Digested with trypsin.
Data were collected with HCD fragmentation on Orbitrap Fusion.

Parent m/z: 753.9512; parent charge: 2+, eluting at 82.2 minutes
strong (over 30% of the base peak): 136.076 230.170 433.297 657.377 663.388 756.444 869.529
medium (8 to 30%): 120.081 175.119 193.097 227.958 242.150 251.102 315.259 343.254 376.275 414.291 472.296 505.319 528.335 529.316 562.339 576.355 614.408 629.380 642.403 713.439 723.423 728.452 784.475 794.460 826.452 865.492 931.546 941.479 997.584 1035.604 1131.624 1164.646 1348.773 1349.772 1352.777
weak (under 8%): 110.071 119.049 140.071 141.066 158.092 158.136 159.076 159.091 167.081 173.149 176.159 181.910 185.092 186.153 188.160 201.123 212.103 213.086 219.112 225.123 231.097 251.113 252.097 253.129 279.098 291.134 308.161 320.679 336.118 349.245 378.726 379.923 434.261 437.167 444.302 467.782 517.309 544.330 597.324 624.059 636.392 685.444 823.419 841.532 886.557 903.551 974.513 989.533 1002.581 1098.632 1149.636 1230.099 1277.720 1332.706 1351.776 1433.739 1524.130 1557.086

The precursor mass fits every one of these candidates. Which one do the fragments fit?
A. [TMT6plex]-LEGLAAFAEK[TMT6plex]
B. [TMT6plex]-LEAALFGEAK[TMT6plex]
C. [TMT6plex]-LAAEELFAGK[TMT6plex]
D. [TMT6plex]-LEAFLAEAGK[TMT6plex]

Candidate A. Count of matched b and y ions: 17 for A, 8 for B, 6 for C and 7 for D.

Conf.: 99%
Fragment annotation: tag ion (230.17) | b1 (343.25) | b5 (713.44) | y1 (376.28) | b4 (642.40) | b6 (784.48) | a1 (315.26) | b3 (529.32) | b7 (931.55) | a4 (614.41) | immonium F (120.08) | b2 (472.30) | y5 (794.46) | y4 (723.42) | y3 (576.36) | y6 (865.49) | y9 (1164.65) | y2 (505.32) | y8 (1035.60) | internal GLA (242.15) | b9 (1131.62) | b8 (1002.58) | a2 (444.30) | a7 (903.55) | a5 (685.44)